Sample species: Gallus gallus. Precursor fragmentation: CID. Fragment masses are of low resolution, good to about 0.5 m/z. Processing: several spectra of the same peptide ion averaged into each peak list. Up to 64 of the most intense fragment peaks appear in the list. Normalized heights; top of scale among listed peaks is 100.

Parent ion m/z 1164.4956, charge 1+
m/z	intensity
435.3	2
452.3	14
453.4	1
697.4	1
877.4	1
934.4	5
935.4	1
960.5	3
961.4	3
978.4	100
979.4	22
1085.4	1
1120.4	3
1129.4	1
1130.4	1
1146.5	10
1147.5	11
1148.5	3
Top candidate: ADTYFDNYR
Confidence in the match: 0.90
Not ruled out: none close
Modified residues: none; Chemical formula: C52H69N13O18; Intensity explained: 86%; Bonds covered: 2 of 8; Protein match: Vitellogenin-2 (VTG2, P02845); Position in protein: 633-641; Order not shown by the fragments: A1-D2, T3-D6, N7-R9
Fragment assignments: y3 at 452.3 | y3 isotope at 453.4 | y7 at 978.4 | y7 isotope at 979.4 | prec-H2O at 1146.5 | prec-NH3 at 1147.5